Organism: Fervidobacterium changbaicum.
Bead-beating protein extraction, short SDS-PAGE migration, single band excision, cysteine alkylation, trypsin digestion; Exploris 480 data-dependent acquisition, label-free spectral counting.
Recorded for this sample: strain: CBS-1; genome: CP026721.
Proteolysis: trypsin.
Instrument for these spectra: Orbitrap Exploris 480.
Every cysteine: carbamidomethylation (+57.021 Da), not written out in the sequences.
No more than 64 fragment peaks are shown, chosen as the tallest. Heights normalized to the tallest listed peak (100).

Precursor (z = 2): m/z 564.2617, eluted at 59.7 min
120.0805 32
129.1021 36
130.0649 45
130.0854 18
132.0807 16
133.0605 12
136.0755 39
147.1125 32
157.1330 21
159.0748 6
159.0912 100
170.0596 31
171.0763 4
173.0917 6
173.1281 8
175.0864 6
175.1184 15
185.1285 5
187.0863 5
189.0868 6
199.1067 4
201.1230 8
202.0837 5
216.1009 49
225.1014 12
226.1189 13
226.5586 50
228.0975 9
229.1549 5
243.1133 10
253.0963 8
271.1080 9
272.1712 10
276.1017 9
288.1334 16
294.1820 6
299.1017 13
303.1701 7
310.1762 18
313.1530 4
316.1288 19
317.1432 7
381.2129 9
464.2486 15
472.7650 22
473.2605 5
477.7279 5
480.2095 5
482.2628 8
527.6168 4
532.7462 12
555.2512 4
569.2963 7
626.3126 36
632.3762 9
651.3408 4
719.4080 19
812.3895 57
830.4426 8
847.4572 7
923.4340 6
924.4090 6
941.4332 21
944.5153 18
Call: WEWGSTAYK [99%]
Mods: none | Formula: C54H70N12O15 | Theoretical neutral mass: 1126.5084 Da | Cleavages seen: 8 of 8 | Protein: Polyamine aminopropyltransferase (speE, A0ABX5QSI4) | Residues: 207-215 | Species: Fervidobacterium changbaicum | Stretches of unproven order: none
What each peak is:
120.0805 32 unknown
129.1021 36 y1-H2O
130.0649 45 unknown
130.0854 18 y1-NH3
132.0807 16 unknown
133.0605 12 unknown
136.0755 39 Y immonium
147.1125 32 y1
157.1330 21 unknown
159.0748 6 unknown
159.0912 100 W immonium
170.0596 31 unknown
171.0763 4 internal ST-H2O
173.0917 6 internal TA
173.1281 8 unknown
175.0864 6 unknown
175.1184 15 unknown
185.1285 5 unknown
187.0863 5 unknown
189.0868 6 internal ST
199.1067 4 unknown
201.1230 8 unknown
202.0837 5 unknown
216.1009 49 unknown
225.1014 12 unknown
226.1189 13 unknown
226.5586 50 unknown
228.0975 9 unknown
229.1549 5 unknown
243.1133 10 unknown
253.0963 8 unknown
271.1080 9 unknown
272.1712 10 unknown
276.1017 9 unknown
288.1334 16 a2
294.1820 6 unknown
299.1017 13 unknown
303.1701 7 unknown
310.1762 18 y2
313.1530 4 unknown
316.1288 19 b2
317.1432 7 internal GSTA
381.2129 9 y3
464.2486 15 y4-H2O
472.7650 22 unknown
473.2605 5 unknown
477.7279 5 unknown
480.2095 5 unknown
482.2628 8 y4
527.6168 4 unknown
532.7462 12 unknown
555.2512 4 precursor-H2O++
569.2963 7 y5
626.3126 36 y6
632.3762 9 unknown
651.3408 4 unknown
719.4080 19 unknown
812.3895 57 y7
830.4426 8 unknown
847.4572 7 unknown
923.4340 6 y8-H2O
924.4090 6 y8-NH3
941.4332 21 y8
944.5153 18 unknown